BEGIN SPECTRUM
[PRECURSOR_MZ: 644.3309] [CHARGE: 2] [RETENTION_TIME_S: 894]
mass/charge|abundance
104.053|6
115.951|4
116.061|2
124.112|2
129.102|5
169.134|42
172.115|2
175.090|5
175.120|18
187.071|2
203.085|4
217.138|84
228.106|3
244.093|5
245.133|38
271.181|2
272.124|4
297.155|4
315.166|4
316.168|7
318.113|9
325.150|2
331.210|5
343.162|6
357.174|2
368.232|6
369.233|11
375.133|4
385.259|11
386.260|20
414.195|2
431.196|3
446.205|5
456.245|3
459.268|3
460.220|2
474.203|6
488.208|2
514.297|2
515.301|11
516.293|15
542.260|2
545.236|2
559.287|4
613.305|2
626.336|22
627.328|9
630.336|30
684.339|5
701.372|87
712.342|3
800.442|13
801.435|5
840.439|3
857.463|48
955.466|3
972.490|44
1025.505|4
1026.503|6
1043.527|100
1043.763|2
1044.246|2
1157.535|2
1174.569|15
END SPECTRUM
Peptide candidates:
  IMADGVANGQGVR	very strong
Monoisotopic mass: 1286.6401 Da
Mass error: +5.5 ppm
Matched intensity: 74%
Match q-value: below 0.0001
Observed mass: 1286.647 Da
Order not shown by the fragments: G11-V12
Peak assignments: 1043.53 is y11; 701.37 is y7; 217.14 is a2; 857.46 is y9; 972.49 is y10; 245.13 is b2; 630.34 is y6; 175.12 is y1; 516.29 is y5; 1174.57 is y12; 800.44 is y8; 318.11 is int MAD; 316.17 is b3; 1026.50 is y11-NH3; 343.16 is int ADGV; 104.05 is imm. M; 244.09 is int ADG; 684.34 is y7-NH3; 175.09 is int MA-CO; 331.21 is y3; 272.12 is int DGV; 375.13 is int MADG; 203.09 is int MA; 431.20 is b4; 955.47 is y10-NH3; 459.27 is y4; 840.44 is y9-NH3; 613.31 is y6-NH3; 1157.54 is y12-NH3; 187.07 is int AD

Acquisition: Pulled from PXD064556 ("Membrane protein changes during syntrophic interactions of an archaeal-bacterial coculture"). Species listed for the study: Nitratidesulfovibrio vulgaris str. Hildenborough and Methanococcus maripaludis S2. Conditions of this sample: material: whole cells; medium: CCMA medium, anaerobic, 37 °C; time: stationary phase. The peptides result from digestion with trypsin. The peptide ions were fragmented by HCD; the mass spectrometer was Orbitrap Exploris 480.